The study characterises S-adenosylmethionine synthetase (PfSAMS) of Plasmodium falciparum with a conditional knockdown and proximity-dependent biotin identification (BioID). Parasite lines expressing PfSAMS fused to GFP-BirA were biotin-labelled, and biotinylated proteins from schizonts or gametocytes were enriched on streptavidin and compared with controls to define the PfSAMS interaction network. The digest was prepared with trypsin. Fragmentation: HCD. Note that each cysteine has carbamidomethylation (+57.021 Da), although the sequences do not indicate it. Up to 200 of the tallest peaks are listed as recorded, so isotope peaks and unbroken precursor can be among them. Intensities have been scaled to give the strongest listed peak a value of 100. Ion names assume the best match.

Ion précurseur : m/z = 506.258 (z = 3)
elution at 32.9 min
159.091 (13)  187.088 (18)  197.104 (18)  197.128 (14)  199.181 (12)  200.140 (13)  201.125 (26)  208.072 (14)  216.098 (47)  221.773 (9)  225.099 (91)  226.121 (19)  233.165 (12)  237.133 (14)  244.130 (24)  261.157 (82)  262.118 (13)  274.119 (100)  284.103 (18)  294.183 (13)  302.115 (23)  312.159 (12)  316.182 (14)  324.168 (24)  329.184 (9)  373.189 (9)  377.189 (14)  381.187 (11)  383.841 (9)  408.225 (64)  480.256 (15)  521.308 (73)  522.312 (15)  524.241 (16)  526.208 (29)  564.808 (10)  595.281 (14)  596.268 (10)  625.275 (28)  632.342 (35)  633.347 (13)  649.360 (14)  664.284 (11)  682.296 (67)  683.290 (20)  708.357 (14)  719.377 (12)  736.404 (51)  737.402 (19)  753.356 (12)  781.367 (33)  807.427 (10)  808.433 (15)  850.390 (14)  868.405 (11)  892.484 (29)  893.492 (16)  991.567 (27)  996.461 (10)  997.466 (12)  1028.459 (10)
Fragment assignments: 261.16 [y2 +NK], 408.23 [y3 +F], 521.31 [y4 +L], 649.36 [y5 +Q], 736.40 [y6 +S], 892.48 [y8 +GV], 991.57 [y9 +V], 564.81 [y10²⁺ +H], 302.12 [b2 +DW], 526.21 [b4 +SH], 625.28 [b5 +V], 682.30 [b6 +G], 781.37 [b7 +V], 868.41 [b8 +S], 996.46 [b9 +Q], 244.13 [y2-NH3], 632.34 [y5-NH3], 719.38 [y6-NH3], 284.10 [b2-H2O], 664.28 [b6-H2O], 850.39 [b8-H2O], 274.12 [a2], 197.10 [int(SH-CO)], 216.10 [int(SQ)], 225.10 [int(SH)], 262.12 [int(FN)], 324.17 [int(SHV)], 329.18 [int(SQL)], 381.19 [int(SHVG)], 159.09 [immonium W], 522.31 [y4+i], 633.35 [y5-NH3+i], 737.40 [y6+i], 893.49 [y8+i], 997.47 [b9+i]
Call: DWSHVGVSQLFNK, probability 99%
PTMs: none; Molecular formula: C69H101N19O20; Bonds covered: 10 of 12; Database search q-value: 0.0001; Observed mass: 1515.752 Da; Order not shown by the fragments: D1-W2, N12-K13